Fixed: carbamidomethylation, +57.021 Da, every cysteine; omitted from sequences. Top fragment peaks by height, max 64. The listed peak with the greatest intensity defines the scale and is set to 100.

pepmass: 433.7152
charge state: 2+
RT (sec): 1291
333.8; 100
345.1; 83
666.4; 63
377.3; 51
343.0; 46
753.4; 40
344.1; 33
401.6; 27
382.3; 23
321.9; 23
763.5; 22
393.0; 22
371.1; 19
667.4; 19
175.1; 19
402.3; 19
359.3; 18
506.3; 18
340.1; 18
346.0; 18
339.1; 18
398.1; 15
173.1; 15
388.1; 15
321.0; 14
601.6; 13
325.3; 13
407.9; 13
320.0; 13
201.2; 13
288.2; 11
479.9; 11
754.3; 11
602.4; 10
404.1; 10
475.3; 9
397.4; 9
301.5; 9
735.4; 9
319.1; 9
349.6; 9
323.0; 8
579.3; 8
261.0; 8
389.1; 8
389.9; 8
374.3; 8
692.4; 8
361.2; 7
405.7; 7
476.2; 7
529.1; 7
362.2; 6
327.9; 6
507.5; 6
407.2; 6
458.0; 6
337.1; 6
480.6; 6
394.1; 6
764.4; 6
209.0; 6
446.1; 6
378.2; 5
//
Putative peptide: LSCM(+15.99)AIR, 99%
Molecular formula: C34H63N11O11S2
Calculated mass: 865.4150 Da
Precursor error: +1.0 ppm
Intensity explained: 38%
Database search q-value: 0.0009
From protein: Biotinidase (BTD, P43251)
Location: 158-164
Matched peaks: a2 173.1, y1 175.1, b2 201.2, y2 288.2, y5++ 333.8, y3 359.3, b3 361.2, y6++ 377.3, y4 506.3, y4 isotope 507.5, b5 579.3, y5 666.4, y5 isotope 667.4, b6 692.4, y6 753.4, y6 isotope 754.3

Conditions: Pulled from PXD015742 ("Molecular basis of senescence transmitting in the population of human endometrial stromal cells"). Organism: Homo sapiens. Experimental condition: strain: endometrial stromal cells from menstrual blood; material: conditioned medium (secretome); treatment: untreated (young control); medium: serum-free DMEM/F12, 16 h conditioning. The enzyme used for digestion was trypsin. Tandem mass spectra were obtained on LTQ Orbitrap Velos. Fragment m/z values are accurate only to about 0.5.